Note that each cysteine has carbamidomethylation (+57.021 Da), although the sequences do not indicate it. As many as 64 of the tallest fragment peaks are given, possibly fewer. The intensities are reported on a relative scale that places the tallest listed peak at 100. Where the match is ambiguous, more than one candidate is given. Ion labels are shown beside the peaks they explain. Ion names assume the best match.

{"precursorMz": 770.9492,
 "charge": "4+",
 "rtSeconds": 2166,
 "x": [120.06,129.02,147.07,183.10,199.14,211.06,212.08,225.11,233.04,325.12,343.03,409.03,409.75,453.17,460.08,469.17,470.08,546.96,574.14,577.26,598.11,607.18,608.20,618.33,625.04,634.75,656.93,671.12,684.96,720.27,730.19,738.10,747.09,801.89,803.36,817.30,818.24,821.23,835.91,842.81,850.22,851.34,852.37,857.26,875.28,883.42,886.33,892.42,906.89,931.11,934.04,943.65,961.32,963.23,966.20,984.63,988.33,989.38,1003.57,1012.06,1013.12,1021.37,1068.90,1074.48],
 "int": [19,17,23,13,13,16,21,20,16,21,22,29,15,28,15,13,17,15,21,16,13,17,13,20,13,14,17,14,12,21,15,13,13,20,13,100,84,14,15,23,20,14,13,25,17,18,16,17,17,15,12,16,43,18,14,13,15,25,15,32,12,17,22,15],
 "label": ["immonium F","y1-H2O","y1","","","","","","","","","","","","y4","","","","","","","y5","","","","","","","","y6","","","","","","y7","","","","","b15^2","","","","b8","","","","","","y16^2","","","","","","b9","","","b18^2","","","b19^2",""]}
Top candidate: IGVYNSLKLILEKQVIPNLQPLFESPK [99%]
Share of listed intensity explained: 26%; Backbone bonds with an ion: 11 of 26; Neutral mass: 3079.768 Da; Residues the ladder does not order: I1-K8, E12-V15, I16-N18, E24-P26

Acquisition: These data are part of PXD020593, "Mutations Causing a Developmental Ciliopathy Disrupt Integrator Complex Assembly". The study covers Drosophila melanogaster and Homo sapiens. The sample: strain: S2. Digestion protease: trypsin. What were the spectra measured on? Orbitrap Fusion. MS2 resolution: low (0.5 m/z tolerance).